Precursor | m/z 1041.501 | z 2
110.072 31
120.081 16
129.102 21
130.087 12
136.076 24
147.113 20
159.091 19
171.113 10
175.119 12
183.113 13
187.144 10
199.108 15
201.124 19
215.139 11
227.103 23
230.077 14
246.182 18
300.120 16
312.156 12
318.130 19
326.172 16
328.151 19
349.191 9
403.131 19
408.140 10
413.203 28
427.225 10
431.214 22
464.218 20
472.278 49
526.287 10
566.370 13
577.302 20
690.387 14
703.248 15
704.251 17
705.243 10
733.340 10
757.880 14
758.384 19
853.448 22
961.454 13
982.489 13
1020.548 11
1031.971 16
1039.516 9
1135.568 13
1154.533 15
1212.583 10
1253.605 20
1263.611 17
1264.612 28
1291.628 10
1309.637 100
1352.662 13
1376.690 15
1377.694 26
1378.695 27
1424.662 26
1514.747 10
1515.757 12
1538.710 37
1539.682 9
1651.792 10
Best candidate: ISETLNDPTEEYLLDMAK 0.99
Modified residues: none | Elemental formula: C90H144N20O34S | Monoisotopic mass: 2080.9875 Da | Protein: Glycogen phosphorylase (GPH1, P06738) | Position in protein: 556-573 | Cleavage: one end was not made by the enzyme
Fragment ions: {"129.10": "y(1)-H2O", "130.09": "y(1)-NH3", "136.08": "Imm-Y", "147.11": "y(1)", "183.11": "b(2)-H2O", "201.12": "b(2)", "300.12": "int SET-H2O", "312.16": "b(3)-H2O", "318.13": "int SET", "328.15": "int PTE", "349.19": "y(3)", "413.20": "b(4)-H2O", "431.21": "b(4)", "464.22": "y(4)", "526.29": "b(5)-H2O", "577.30": "y(5)", "690.39": "y(6)", "733.34": "int PTEEYL", "853.45": "y(7)", "982.49": "y(8)", "1212.58": "y(10)", "1291.63": "y(11)-H2O", "1309.64": "y(11)", "1424.66": "y(12)", "1538.71": "y(13)", "1651.79": "y(14)"}

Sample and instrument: Organism(s): Saccharomyces cerevisiae. Sample conditions: material: affinity-purified protein complexes from cell lysate; medium: YPD rich medium; time: grown to OD600 1.0; extract: anti-FLAG or IgG bead affinity purification, on-bead trypsin digest. Protease: trypsin. Acquired on Q Exactive HF with HCD.